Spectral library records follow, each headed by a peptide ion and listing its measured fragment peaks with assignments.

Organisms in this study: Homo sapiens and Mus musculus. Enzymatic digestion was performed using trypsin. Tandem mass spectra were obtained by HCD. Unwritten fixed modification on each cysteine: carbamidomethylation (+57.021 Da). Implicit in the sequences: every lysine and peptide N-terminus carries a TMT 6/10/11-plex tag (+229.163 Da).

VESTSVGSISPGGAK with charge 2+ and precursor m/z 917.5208
175.118 12
188.159 9
230.169 100 intact tag
248.180 8
272.171 43
301.243 25 a1
329.238 27 b1
331.216 7
376.275 27 y1
430.286 13 a2
444.302 8
447.314 9 y2
458.279 17 b2
515.337 13
545.313 10 b3
561.356 6 y4
618.366 6 a4
628.434 6
646.363 11 b4
658.407 51 y5
699.457 7
733.388 19 b5
745.437 25 y6
805.463 8
832.458 8 b6
853.532 8
854.533 45
885.958 7
889.474 8 b7
890.485 12
948.521 6 a8
959.501 8
976.510 14 b8
1002.568 11 y9
1003.577 14
1176.598 6
1177.623 13
1506.801 6
1677.882 14
1680.907 7
How sure: secure, 99%

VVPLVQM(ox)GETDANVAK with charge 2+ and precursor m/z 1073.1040
183.148 7 int(PL-CO)
211.143 12 int(PL)
230.145 6
230.169 95 intact tag
248.180 8
301.242 53 a1
310.212 5 int(VPL)
317.201 7
328.251 7
329.237 100 b1
376.275 34 y1
400.311 17 a2
428.306 78 b2
430.294 7
447.312 24 y2
501.317 9
525.362 6 b3
546.378 8 y3
558.345 6
604.363 8
610.450 7 a4
638.443 14 b4
660.424 9 y4
709.516 7 a5
731.459 15 y5
737.508 9 b5
738.516 12
846.483 5 y6
947.535 6 y7
948.533 7 y7 iso1
1042.100 13
1133.586 8 y9
1134.609 9
1217.636 7
1218.613 5
1328.694 6
1329.672 5
1445.774 5
1654.900 12
1655.890 16
How sure: secure, 99%

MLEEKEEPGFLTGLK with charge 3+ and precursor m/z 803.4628
110.070 18
136.075 11
159.090 12
175.117 20
230.168 100 intact tag
313.710 21
343.250 15
361.208 17 b1
376.272 72 y1
489.355 51 y2
505.295 13
530.285 14
545.320 13 b5^2+
546.378 18 y3
604.360 17
609.839 12 b6^2+
621.384 14
626.413 18
647.423 20 y4
660.364 19 y10^2+
674.358 41 b7^2+
696.354 21
719.324 11
732.376 10 b4
741.430 16
751.394 14 b9^2+
752.892 18
792.429 11
809.425 10
810.938 10
824.929 20 b10^2+
881.458 13
1061.635 31 y8
1065.515 17
1117.577 16
1118.107 10
1126.104 19
1126.607 65
1191.583 10
1347.692 11
How sure: secure, 99%

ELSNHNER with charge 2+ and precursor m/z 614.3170
110.070 41 immonium H
149.299 12
175.117 77 y1
230.168 72 intact tag
248.180 11
331.216 30 a1
359.210 50 b1
391.719 20
401.175 21 y3-NH3
405.715 22 b5^2+
454.227 10 b6-NH3^2+
462.737 28 b6^2+
463.304 12
472.294 28 b2
527.261 15 b7^2+
527.759 17 b7^2+ iso1
538.233 11 y4-NH3
555.259 14 y4
559.326 21 b3
566.778 10
575.788 11
584.301 16
591.830 14
597.288 14
605.310 23 parent-H2O^2+
605.802 46 parent-NH3^2+
673.367 67 b4
701.369 12
756.332 28 y6
782.431 18 a5
810.422 21 b5
869.414 40 y7
924.456 14 b6
998.454 21
1053.495 34
1054.484 18
1069.498 48
1070.496 94
1071.496 100
1073.498 52
How sure: secure, 99%

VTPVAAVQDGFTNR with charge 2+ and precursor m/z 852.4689
175.119 15 y1
188.159 6
230.170 95 intact tag
272.135 7 y2-NH3
301.243 48 a1
329.238 63 b1
339.202 7 int(PVAA)
344.213 18
376.275 6
386.259 12
402.291 11 a2
429.300 7
430.288 46 b2
457.297 11
544.330 10
545.332 15
594.299 100 y5
615.367 8
616.368 18
626.408 12 b4
687.404 13
697.444 16 b5
768.481 20 b6
830.455 8
835.461 13
837.384 5 y7
843.460 6 parent-H2O^2+
843.961 7 parent-NH3^2+
867.549 10 b7
936.454 6 y8
1007.489 9 y9
1078.526 14 y10
1110.633 11 b9
1274.647 44 y12
1331.667 10
1375.690 22 y13
1474.761 6
1545.794 8
1546.797 19
1549.807 12
How sure: secure, 99%